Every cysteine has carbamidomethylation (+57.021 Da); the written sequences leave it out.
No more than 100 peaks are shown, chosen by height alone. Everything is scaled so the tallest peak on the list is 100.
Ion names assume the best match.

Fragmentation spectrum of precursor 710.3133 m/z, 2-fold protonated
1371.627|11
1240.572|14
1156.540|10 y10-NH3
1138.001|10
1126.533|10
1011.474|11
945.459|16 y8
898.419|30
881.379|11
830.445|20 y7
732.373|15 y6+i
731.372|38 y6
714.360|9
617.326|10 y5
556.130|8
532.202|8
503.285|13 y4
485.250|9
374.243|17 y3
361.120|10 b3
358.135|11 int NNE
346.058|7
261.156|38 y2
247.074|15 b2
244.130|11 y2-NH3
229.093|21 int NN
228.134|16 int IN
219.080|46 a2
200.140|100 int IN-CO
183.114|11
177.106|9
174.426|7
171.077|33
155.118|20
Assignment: DMNNDVNNEINK
Estimated confidence: 99%
Mods: none
Molecular formula: C55H90N18O24S
Intensity explained: 65%
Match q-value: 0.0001
Neutral mass: 1418.612 Da
Residues whose order the peaks leave open: D1-M2, N11-K12

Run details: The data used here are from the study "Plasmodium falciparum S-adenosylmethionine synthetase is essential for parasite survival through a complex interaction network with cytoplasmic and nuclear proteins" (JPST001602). Sample details: organism: Plasmodium falciparum; strain: NF54; extract: streptavidin pull-down of biotinylated proteins; method: nanoLC-MS/MS Orbitrap Exploris 480 DDA positive mode. The digesting enzyme was trypsin. How were the ions fragmented? By HCD.